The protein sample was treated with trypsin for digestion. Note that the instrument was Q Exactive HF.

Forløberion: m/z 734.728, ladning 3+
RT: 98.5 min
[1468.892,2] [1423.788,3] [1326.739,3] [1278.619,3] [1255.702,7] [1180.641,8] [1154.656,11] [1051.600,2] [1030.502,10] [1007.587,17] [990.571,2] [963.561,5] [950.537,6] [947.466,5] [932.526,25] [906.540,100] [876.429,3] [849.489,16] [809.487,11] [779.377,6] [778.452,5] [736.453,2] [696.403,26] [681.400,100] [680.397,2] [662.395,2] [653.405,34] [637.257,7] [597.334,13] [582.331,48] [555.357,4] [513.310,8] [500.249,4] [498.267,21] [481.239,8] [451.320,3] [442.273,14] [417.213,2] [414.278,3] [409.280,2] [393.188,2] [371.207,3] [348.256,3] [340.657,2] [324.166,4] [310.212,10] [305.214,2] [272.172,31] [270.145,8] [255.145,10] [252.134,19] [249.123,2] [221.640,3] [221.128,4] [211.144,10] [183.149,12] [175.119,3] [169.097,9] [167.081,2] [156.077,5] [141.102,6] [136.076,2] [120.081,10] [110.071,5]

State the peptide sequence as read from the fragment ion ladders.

Neutral precursor mass: 2201.162 Da, from m/z 734.728 at charge 3+.

The y ladder begins at 19.018 (water plus a proton) and is read from the C-terminus:
y1 175.119: +156.101 = R
y2 272.172: +97.053 = P
y4 498.267: +226.095 = a gap, perhaps E + P
y5 597.334: +99.067 = V
y6 696.403: +99.069 = V
y7 809.487: +113.084 = L/I
y8 906.540: +97.053 = P
y9 1007.587: +101.047 = T
y10 1154.656: +147.069 = F
y11 1255.702: +101.046 = T
y12 1326.739: +71.037 = A
y13 1423.788: +97.049 = P
From: last y ion; to: whole peptide (MH+); difference: 778.38 = a gap, not read here

Reading the b ions from the N-terminus, with a proton (1.007) as the start:
b1 442.273: +441.266 = H with the terminal +304.21
b2 513.310: +71.037 = A
b ion 779.377: +266.067 = a gap, not read here
b ion 876.429: +97.052 = P
b ion 947.466: +71.037 = A

These steps get as far as [+304.2071]-HA[gap 266.067]PATFTPLVV[gap 226.095]PR, leaving the gaps open. Mass does not tell L from I, so L stands for either.

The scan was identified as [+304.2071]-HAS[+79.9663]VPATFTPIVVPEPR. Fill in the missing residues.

266.067 Da is S[+79.9663]V, whose residues add up to 266.067.
226.095 Da is PE, whose residues add up to 226.095.
The whole peptide comes to 2201.157 Da, against 2201.162 measured.

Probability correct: 99%
Identified fragments: 175.119 y1; 272.172 y2; 498.267 y4; 597.334 y5; 696.403 y6; 809.487 y7; 906.540 y8; 1007.587 y9; 1154.656 y10; 1255.702 y11; 1326.739 y12; 1423.788 y13; 442.273 b1; 221.640 b1++; 513.310 b2; 340.657 b3++; 779.377 b4; 876.429 b5; 947.466 b6; 255.145 y2-NH3; 481.239 y4-NH3; 582.331 b3-H3PO4; 681.400 b4-H3PO4; 778.452 b5-H3PO4; 849.489 b6-H3PO4; 950.537 b7-H3PO4; 1030.502 b7-H2O; 1278.619 b9-H2O; 414.278 a1; 141.102 int(PA-CO); 169.097 int(PA); 183.149 int(PI-CO); 211.144 int(PI); 221.128 int(TF-CO); 249.123 int(TF); 252.134 int(PAT-H2O); 270.145 int(PAT); 310.212 int(PIV); 409.280 int(PIVV); 417.213 int(PATF); 110.071 Imm-H; 120.081 Imm-F; 305.214 intact tag